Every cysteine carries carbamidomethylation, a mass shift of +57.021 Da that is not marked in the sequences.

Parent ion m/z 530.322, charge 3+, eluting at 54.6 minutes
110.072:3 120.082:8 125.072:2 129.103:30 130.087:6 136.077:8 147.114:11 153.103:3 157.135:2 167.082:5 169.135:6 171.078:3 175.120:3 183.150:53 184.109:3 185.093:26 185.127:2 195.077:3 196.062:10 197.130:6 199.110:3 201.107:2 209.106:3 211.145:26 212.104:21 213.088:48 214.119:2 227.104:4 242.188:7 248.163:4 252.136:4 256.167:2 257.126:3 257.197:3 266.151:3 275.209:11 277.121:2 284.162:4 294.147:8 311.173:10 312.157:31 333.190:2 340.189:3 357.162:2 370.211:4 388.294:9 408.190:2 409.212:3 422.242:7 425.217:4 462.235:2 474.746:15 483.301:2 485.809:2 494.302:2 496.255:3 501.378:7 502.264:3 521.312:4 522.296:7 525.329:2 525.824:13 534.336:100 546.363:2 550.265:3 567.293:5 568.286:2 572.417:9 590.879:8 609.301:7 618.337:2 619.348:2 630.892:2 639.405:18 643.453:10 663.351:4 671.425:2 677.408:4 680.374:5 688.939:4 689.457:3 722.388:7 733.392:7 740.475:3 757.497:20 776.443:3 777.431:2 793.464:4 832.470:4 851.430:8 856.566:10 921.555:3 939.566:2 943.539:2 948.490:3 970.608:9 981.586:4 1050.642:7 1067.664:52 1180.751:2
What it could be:
* DPVPLPNVNAAILKK (99%)
Mods: none
Source protein: S-phase kinase-associated protein 1 (SKP1, P63208)
Position in protein: 43-57
Labelled peaks: 147.11: y1 +K, 275.21: y2 +K, 388.29: y3 +L, 501.38: y4 +I, 572.42: y5 +A, 643.45: y6 +A, 757.50: y7 +N, 856.57: y8 +V, 970.61: y9 +N, 485.81: y9^2, 1067.66: y10 +P, 534.34: y10^2, 1180.75: y11 +L, 590.88: y11^2, 639.41: y12^2 +P, 688.94: y13^2 +V, 213.09: b2 +DP, 312.16: b3 +V, 409.21: b4 +P, 522.30: b5 +L, 619.35: b6 +P, 733.39: b7 +N, 832.47: b8 +V, 129.10: y1-H2O, 130.09: y1-NH3, 257.20: y2-H2O, 740.48: y7-NH3, 1050.64: y10-NH3, 525.82: y10-NH3^2, 630.89: y12-NH3^2, 195.08: b2-H2O, 294.15: b3-H2O, 185.09: a2, 284.16: a3, 494.30: a5, 169.14: PV-CO internal, 183.15: PL-CO internal, 184.11: PN-CO internal, 197.13: PV internal, 211.15: PL internal, 212.10: PN internal, 214.12: NV internal, 242.19: LK internal, 256.17: AAI internal, 257.13: NAA internal, 311.17: PNV internal, 370.21: NAAI internal, 422.24: PLPN internal, 425.22: PNVN internal, 496.26: PNVNA internal, 521.31: PLPNV internal, 567.29: PNVNAA internal

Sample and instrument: The sample analysed here came from Homo sapiens. Fragmentation: HCD.